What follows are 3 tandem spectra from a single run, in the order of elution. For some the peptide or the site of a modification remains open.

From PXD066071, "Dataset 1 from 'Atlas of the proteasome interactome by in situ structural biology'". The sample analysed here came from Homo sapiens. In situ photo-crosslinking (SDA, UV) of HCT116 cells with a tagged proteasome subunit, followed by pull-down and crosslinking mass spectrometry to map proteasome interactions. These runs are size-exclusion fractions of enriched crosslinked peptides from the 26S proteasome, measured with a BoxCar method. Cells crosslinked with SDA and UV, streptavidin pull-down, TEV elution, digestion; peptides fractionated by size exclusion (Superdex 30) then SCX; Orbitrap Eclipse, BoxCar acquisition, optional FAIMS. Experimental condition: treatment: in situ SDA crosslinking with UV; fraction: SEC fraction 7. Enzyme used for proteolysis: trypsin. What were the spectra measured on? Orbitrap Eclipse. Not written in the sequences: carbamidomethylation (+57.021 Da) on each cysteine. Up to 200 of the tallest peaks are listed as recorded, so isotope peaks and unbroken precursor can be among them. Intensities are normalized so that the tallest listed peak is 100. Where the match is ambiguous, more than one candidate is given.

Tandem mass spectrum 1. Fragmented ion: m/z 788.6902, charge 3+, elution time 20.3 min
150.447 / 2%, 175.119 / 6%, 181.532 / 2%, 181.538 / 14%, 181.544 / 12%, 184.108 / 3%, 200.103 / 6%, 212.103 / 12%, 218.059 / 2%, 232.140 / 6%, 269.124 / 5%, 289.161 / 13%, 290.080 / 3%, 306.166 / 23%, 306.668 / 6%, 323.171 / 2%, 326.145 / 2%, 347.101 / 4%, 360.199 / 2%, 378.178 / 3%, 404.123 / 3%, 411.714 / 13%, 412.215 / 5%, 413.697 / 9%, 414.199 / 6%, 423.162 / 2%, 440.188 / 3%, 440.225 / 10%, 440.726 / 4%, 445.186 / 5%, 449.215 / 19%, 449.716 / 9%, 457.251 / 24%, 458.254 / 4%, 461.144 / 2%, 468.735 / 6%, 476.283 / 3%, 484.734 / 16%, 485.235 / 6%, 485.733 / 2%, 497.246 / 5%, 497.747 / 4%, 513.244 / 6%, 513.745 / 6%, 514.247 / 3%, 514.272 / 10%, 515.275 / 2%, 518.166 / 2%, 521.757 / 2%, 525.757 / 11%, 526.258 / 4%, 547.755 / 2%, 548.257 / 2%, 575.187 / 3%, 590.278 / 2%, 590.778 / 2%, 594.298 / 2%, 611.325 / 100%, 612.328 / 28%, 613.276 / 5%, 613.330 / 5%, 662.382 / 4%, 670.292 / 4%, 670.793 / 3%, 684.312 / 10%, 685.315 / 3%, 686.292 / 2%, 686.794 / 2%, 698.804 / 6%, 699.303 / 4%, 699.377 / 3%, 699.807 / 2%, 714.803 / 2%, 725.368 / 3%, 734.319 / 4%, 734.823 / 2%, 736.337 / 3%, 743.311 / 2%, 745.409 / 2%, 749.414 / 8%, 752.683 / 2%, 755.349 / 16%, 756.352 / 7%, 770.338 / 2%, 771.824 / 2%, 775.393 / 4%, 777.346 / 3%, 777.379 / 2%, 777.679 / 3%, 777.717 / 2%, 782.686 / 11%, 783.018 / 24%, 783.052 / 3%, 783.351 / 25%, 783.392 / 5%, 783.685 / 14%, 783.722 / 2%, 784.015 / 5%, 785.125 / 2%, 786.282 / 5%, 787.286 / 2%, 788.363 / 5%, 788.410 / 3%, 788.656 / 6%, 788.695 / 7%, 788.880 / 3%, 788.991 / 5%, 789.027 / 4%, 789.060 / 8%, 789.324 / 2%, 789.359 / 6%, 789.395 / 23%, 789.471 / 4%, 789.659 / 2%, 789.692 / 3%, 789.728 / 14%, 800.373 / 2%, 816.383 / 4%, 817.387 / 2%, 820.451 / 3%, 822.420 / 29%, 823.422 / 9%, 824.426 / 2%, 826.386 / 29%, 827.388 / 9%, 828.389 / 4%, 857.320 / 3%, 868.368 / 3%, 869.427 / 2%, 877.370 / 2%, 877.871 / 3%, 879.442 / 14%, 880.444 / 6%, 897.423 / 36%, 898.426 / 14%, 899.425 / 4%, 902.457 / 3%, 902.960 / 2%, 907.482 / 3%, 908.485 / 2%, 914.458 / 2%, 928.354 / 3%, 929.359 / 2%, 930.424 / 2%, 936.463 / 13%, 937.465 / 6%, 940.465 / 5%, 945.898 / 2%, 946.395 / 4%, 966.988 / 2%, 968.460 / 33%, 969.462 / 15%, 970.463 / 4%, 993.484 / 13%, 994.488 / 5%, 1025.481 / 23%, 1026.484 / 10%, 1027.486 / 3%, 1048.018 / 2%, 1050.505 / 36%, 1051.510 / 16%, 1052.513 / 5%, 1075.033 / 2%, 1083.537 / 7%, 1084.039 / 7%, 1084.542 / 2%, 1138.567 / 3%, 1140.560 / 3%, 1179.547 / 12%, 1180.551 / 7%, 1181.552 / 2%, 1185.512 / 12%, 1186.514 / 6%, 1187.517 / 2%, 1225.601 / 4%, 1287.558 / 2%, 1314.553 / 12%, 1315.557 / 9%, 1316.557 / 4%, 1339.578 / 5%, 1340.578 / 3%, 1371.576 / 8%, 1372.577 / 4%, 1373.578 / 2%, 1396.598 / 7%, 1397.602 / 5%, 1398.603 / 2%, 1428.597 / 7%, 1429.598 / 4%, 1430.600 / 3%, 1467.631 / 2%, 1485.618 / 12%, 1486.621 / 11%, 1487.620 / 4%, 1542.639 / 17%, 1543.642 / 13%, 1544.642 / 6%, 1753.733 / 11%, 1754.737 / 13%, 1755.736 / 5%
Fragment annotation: 175.12 -> y1 +R, 232.14 -> y2 +G, 289.16 -> y3 +G, 360.20 -> y4 +A, 457.25 -> y5 +P, 514.27 -> y6 +G, 611.33 -> y7 +P, 306.17 -> y7 2+, 725.37 -> y8 +N, 822.42 -> y9 +P, 411.71 -> y9 2+, 879.44 -> y10 +G, 440.23 -> y10 2+, 936.46 -> y11 +G, 468.74 -> y11 2+, 993.48 -> y12 +G, 497.25 -> y12 2+, 1050.51 -> y13 +G, 525.76 -> y13 2+, 1179.55 -> y14 +E, 590.28 -> y14 2+, 1339.58 -> y15 +C, 670.29 -> y15 2+, 1396.60 -> y16 +G, 698.80 -> y16 2+, 1467.63 -> y17 +A, 734.32 -> y17 2+, 445.19 -> b3 +[Acetyl]-MDR, 613.28 -> b5 +PA, 684.31 -> b6 +A, 755.35 -> b7 +A, 378.18 -> b7 2+, 826.39 -> b8 +A, 413.70 -> b8 2+, 897.42 -> b9 +A, 449.22 -> b9 2+, 968.46 -> b10 +A, 484.73 -> b10 2+, 1025.48 -> b11 +G, 513.24 -> b11 2+, 1185.51 -> b12 +C, 1314.55 -> b13 +E, 1371.58 -> b14 +G, 686.29 -> b14 2+, 1428.60 -> b15 +G, 714.80 -> b15 2+, 1485.62 -> b16 +G, 743.31 -> b16 2+, 1542.64 -> b17 +G, 771.82 -> b17 2+, 1753.73 -> b19 +PN, 877.37 -> b19 2+, 594.30 -> y7-NH3, 868.37 -> b19-H2O 2+, 945.90 -> b21-NH3 2+, 869.43 -> a9, 940.47 -> a10, 782.69 -> parent-H2O 3+, 783.02 -> parent-NH3 3+, 184.11 -> internal-PN-CO, 200.10 -> internal-AAG, 212.10 -> internal-PN, 218.06 -> internal-GC, 269.12 -> internal-GPN, 290.08 -> internal-CE, 323.17 -> internal-PGPA, 326.15 -> internal-GGPN, 347.10 -> internal-GCE, 404.12 -> internal-GCEG, 306.67 -> y7 2+ 13C, 412.22 -> y9 2+ 13C, 414.20 -> b8 2+ 13C, 440.73 -> y10 2+ 13C, 449.72 -> b9 2+ 13C, 458.25 -> y5 13C, 485.24 -> b10 2+ 13C, 485.73 -> b10 2+ 13C2, 497.75 -> y12 2+ 13C, 513.75 -> b11 2+ 13C, 514.25 -> b11 2+ 13C2, 515.28 -> y6 13C, 526.26 -> y13 2+ 13C, 590.78 -> y14 2+ 13C, 612.33 -> y7 13C, 613.33 -> y7 13C2, 670.79 -> y15 2+ 13C, 685.32 -> b6 13C, 686.79 -> b14 2+ 13C, 699.30 -> y16 2+ 13C, 699.81 -> y16 2+ 13C2, 734.82 -> y17 2+ 13C, 756.35 -> b7 13C, 783.35 -> parent-NH3 3+ 13C, 783.69 -> parent-NH3 3+ 13C2, 784.02 -> parent-NH3 3+ 13C3, 823.42 -> y9 13C, 824.43 -> y9 13C2, 827.39 -> b8 13C, 828.39 -> b8 13C2, 877.87 -> b19 2+ 13C, 880.44 -> y10 13C, 898.43 -> b9 13C, 899.43 -> b9 13C2, 937.47 -> y11 13C, 946.40 -> b21-NH3 2+ 13C, 969.46 -> b10 13C, 970.46 -> b10 13C2, 994.49 -> y12 13C, 1026.48 -> b11 13C, 1027.49 -> b11 13C2, 1051.51 -> y13 13C, 1052.51 -> y13 13C2, 1180.55 -> y14 13C, 1181.55 -> y14 13C2, 1186.51 -> b12 13C, 1187.52 -> b12 13C2, 1315.56 -> b13 13C, 1316.56 -> b13 13C2, 1340.58 -> y15 13C, 1372.58 -> b14 13C, 1373.58 -> b14 13C2, 1397.60 -> y16 13C, 1398.60 -> y16 13C2, 1429.60 -> b15 13C, 1430.60 -> b15 13C2, 1486.62 -> b16 13C, 1487.62 -> b16 13C2, 1543.64 -> b17 13C, 1544.64 -> b17 13C2, 1754.74 -> b19 13C, 1755.74 -> b19 13C2
Matches: {"[Acetyl]-MDRPAAAAAAGCEGGGGPNPGPAGGR": "high"}
Theoretical neutral mass: 2363.0495 Da; Intensity explained: 81%; Bonds covered: 22 of 25; Species: Homo sapiens
Likely also present: ASASGSGAQVGGPISSGSSASSVTVTR, charge 3, m/z 789.06; its peaks: 476.28 -> y4, 662.38 -> y6, 749.41 -> y7, 816.38 -> b10, 820.45 -> y8, 907.48 -> y9, 930.42 -> b12, 1138.57 -> y12, 1140.56 -> b14, 1225.60 -> y13

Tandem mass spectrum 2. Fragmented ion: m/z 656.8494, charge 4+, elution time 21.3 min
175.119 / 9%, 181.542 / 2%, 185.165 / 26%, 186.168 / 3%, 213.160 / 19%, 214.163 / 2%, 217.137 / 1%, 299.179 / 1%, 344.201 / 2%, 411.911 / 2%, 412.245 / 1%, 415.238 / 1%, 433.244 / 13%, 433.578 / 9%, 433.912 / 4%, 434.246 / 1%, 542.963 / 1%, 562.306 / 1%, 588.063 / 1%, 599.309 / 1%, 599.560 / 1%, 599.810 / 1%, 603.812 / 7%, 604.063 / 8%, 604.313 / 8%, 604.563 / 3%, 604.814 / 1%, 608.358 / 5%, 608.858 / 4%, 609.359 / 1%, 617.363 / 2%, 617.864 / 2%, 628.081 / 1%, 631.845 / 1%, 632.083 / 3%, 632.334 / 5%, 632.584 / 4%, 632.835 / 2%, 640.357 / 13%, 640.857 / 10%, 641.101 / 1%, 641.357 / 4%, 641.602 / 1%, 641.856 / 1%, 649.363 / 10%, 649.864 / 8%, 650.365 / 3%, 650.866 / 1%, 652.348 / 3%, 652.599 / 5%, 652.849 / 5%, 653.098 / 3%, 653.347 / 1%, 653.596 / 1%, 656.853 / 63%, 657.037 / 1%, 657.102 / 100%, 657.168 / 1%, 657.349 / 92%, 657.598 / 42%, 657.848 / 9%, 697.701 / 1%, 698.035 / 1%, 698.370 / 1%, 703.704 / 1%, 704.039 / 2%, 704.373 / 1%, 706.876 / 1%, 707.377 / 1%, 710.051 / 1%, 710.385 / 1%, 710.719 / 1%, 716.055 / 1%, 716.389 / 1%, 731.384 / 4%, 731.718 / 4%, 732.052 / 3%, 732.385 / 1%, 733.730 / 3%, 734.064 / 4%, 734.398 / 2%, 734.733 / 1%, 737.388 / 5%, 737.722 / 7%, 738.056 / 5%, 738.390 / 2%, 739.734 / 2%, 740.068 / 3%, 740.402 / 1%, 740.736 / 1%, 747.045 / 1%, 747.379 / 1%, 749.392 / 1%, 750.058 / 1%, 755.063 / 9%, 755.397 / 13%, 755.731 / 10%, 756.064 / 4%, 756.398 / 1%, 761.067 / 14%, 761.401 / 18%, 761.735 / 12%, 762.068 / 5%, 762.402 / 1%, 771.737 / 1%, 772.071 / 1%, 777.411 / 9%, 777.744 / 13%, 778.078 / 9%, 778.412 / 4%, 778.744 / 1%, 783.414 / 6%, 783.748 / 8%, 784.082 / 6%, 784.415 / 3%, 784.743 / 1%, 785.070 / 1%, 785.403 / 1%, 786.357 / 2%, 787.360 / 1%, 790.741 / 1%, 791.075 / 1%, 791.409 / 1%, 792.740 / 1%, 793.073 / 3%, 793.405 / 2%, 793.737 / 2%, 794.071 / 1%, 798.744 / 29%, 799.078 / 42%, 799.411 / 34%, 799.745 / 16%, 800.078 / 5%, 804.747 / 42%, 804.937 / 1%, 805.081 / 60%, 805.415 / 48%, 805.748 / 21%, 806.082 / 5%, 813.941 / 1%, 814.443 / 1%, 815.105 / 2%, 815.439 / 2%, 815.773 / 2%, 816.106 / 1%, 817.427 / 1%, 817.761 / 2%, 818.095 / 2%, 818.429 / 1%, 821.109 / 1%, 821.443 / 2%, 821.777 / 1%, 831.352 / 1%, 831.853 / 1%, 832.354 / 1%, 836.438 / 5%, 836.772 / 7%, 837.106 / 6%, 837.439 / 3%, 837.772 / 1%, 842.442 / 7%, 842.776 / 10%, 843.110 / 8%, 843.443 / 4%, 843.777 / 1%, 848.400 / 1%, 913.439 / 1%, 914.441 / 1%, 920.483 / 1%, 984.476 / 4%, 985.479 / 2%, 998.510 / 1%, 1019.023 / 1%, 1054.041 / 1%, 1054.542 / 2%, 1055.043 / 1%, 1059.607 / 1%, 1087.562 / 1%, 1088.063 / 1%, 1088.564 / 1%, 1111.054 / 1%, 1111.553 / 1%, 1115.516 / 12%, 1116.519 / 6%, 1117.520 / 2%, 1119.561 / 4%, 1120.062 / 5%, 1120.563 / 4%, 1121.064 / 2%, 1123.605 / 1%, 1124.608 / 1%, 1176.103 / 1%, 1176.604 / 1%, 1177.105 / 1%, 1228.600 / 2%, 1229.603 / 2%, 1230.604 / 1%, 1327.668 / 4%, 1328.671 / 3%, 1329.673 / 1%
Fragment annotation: 175.12 -> y1 +R, 649.36 -> y11 2+, 433.24 -> y11 3+, 706.88 -> y12 2+ +D, 813.94 -> y14 2+ +TL, 542.96 -> y14 3+, 703.70 -> y18 3+, 737.39 -> y19 3+ +T, 761.07 -> y20 3+ +A, 804.75 -> y21 3+ +M, 603.81 -> y21 4+, 842.44 -> y22 3+ +L, 632.08 -> y22 4+, 213.16 -> b2 +VL, 344.20 -> b3 +M, 415.24 -> b4 +A, 998.51 -> b9, 1327.67 -> b12 +TLD, 817.43 -> b22 3+, 617.36 -> y11-CH4SO 2+, 640.36 -> y11-H2O 2+, 185.17 -> a2, 652.35 -> parent-H2O 4+, 652.60 -> parent-NH3 4+, 656.85 -> parent 4+, 186.17 -> a2 13C, 214.16 -> b2 13C, 433.58 -> y11 3+ 13C, 433.91 -> y11 3+ 13C2, 434.25 -> y11 3+ 13C3, 604.06 -> y21 4+ 13C, 604.31 -> y21 4+ 13C2, 604.56 -> y21 4+ 13C3, 617.86 -> y11-CH4SO 2+ 13C, 632.33 -> y22 4+ 13C, 632.58 -> y22 4+ 13C2, 632.84 -> y22 4+ 13C3, 640.86 -> y11-H2O 2+ 13C, 641.36 -> y11-H2O 2+ 13C2, 641.86 -> y11-H2O 2+ 13C3, 649.86 -> y11 2+ 13C, 650.37 -> y11 2+ 13C2, 650.87 -> y11 2+ 13C3, 652.85 -> parent-NH3 4+ 13C, 653.10 -> parent-NH3 4+ 13C2, 653.35 -> parent-NH3 4+ 13C3, 657.10 -> parent 4+ 13C, 657.35 -> parent 4+ 13C2, 657.60 -> parent 4+ 13C3, 704.04 -> y18 3+ 13C, 704.37 -> y18 3+ 13C2, 707.38 -> y12 2+ 13C, 737.72 -> y19 3+ 13C, 738.06 -> y19 3+ 13C2, 738.39 -> y19 3+ 13C3, 761.40 -> y20 3+ 13C, 761.74 -> y20 3+ 13C2, 762.07 -> y20 3+ 13C3, 805.08 -> y21 3+ 13C, 805.42 -> y21 3+ 13C2, 805.75 -> y21 3+ 13C3, 814.44 -> y14 2+ 13C, 817.76 -> b22 3+ 13C, 818.10 -> b22 3+ 13C2, 818.43 -> b22 3+ 13C3, 842.78 -> y22 3+ 13C, 843.11 -> y22 3+ 13C2, 843.44 -> y22 3+ 13C3, 1328.67 -> b12 13C, 1329.67 -> b12 13C2
Matches: {"VLMATNRPDTLDPALM[Oxidation]RPGRLDR": "fairly high"}
Theoretical neutral mass: 2623.3687 Da; Intensity explained: 65%; Bonds covered: 9 of 22; Species: Homo sapiens

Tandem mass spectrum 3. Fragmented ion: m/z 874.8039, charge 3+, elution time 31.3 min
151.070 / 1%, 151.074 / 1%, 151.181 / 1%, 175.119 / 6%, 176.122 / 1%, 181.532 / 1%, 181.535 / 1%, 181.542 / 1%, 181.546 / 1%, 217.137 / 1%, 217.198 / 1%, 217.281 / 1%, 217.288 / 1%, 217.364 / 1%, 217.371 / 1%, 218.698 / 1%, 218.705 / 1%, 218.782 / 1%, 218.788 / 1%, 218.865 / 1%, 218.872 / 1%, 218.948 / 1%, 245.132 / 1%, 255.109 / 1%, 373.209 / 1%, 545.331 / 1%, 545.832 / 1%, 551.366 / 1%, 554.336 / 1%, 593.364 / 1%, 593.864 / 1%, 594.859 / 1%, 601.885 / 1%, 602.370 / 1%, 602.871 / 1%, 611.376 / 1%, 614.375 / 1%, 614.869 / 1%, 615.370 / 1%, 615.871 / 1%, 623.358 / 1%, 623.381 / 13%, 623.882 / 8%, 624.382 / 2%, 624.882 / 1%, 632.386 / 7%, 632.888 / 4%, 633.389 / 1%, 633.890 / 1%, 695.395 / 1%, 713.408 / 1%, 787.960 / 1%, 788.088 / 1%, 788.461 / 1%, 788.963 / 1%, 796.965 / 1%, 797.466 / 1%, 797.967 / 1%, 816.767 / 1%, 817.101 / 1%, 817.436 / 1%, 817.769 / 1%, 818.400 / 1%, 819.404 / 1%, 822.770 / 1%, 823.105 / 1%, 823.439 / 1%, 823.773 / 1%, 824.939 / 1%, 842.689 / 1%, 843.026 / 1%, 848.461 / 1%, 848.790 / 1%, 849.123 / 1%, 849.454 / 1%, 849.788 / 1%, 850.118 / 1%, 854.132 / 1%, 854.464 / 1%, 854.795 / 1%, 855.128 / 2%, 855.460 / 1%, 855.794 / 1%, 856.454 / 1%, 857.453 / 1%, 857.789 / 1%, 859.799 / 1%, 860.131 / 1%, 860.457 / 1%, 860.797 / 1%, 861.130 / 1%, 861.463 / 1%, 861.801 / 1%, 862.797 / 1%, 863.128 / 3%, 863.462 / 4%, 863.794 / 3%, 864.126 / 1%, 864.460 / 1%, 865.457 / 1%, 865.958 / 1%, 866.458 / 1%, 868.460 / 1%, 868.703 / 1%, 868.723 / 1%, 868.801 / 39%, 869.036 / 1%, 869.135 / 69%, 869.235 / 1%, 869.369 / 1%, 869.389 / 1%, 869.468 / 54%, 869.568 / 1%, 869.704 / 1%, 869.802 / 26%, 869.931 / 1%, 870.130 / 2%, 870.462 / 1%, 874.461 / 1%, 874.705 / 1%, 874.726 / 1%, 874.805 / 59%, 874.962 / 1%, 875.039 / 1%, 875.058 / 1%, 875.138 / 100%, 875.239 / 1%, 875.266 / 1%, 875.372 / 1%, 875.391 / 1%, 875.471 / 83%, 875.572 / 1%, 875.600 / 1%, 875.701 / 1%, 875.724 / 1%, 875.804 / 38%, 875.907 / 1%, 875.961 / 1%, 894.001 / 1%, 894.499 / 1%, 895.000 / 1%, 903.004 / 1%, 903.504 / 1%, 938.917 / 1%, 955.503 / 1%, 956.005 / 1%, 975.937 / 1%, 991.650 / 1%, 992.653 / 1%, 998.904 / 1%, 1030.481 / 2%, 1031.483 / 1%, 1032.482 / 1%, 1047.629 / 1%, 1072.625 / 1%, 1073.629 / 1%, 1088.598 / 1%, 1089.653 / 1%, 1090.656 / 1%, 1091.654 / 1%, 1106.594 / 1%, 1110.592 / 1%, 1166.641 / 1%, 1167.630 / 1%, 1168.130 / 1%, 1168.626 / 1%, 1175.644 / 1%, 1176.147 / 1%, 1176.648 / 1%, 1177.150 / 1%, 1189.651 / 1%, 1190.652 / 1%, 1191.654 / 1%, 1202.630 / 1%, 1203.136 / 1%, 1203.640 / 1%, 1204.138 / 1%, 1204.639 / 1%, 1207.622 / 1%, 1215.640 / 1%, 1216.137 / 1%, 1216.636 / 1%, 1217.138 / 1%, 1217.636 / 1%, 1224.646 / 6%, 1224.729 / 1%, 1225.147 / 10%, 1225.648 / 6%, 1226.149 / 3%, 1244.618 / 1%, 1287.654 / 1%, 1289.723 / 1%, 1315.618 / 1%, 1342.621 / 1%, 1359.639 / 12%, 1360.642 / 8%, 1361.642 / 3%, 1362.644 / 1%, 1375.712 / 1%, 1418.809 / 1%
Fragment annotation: 175.12 -> y1 +R, 713.41 -> y6, 632.39 -> y11 2+, 796.97 -> y14 2+ +TLD, 903.00 -> y16 2+ +PD, 1088.60 -> y19 2+ +TNR, 1189.65 -> y21 2+ +MA, 245.13 -> b2 +MI, 818.40 -> b7, 1030.48 -> b9 +PD, 1244.62 -> b11 +TL, 1359.64 -> b12 +D, 955.50 -> b17 2+, 1110.59 -> b20 2+ +PGR, 1224.65 -> b22 2+ +LD, 695.40 -> y6-H2O, 623.38 -> y11-H2O 2+, 787.96 -> y14-H2O 2+, 894.00 -> y16-H2O 2+, 894.50 -> y16-NH3 2+, 1342.62 -> b12-NH3, 1215.64 -> b22-H2O 2+, 1216.14 -> b22-NH3 2+, 217.14 -> a2, 868.80 -> parent-H2O 3+, 869.14 -> parent-NH3 3+, 874.81 -> parent 3+, 551.37 -> internal-PALLR, 176.12 -> y1 13C, 623.88 -> y11-H2O 2+ 13C, 624.38 -> y11-H2O 2+ 13C2, 624.88 -> y11-H2O 2+ 13C3, 632.89 -> y11 2+ 13C, 633.39 -> y11 2+ 13C2, 633.89 -> y11 2+ 13C3, 788.46 -> y14-H2O 2+ 13C, 788.96 -> y14-H2O 2+ 13C2, 797.47 -> y14 2+ 13C, 797.97 -> y14 2+ 13C2, 819.40 -> b7 13C, 895.00 -> y16-NH3 2+ 13C, 903.50 -> y16 2+ 13C, 956.01 -> b17 2+ 13C, 1031.48 -> b9 13C, 1032.48 -> b9 13C2, 1216.64 -> b22-NH3 2+ 13C, 1217.14 -> b22-NH3 2+ 13C2, 1217.64 -> b22-NH3 2+ 13C3, 1225.15 -> b22 2+ 13C, 1225.65 -> b22 2+ 13C2, 1226.15 -> b22 2+ 13C3, 1360.64 -> b12 13C, 1361.64 -> b12 13C2, 1362.64 -> b12 13C3
Matches: {"MIMATNRPDTLDPALLRPGRLDR": "low"}